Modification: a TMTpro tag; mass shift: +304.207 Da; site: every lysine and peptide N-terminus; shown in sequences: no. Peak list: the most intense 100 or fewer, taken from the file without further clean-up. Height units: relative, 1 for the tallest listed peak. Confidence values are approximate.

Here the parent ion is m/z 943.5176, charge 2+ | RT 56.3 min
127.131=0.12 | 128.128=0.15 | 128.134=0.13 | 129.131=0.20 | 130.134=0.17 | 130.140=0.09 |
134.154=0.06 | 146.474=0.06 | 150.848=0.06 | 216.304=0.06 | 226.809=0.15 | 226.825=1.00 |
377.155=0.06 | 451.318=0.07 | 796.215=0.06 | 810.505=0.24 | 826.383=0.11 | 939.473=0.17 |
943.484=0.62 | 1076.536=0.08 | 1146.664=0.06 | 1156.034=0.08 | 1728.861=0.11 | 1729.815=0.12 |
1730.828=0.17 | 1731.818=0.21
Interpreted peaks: 451.318 [y1]; 810.505 [y4]; 826.383 [b4]; 939.473 [b5]; 1076.536 [b6]; 127.131 [reporter ion]; 128.128 [reporter ion]; 128.134 [reporter ion]; 129.131 [reporter ion]; 130.134 [reporter ion]; 130.140 [reporter ion]; 134.154 [reporter ion]
Proposed sequence: DQYDLHPVYK
Estimated confidence: 90%
Mods: only the fixed ones
Molecular formula: C75[13C]14H134N16[15N]4O24
Mass error: -1.3 ppm
Bond coverage: 4 of 9
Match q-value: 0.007
Stretches of unproven order: D1-D4, P7-Y9

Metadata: Digestion of the proteins employed trypsin. Measured on Orbitrap Fusion Lumos.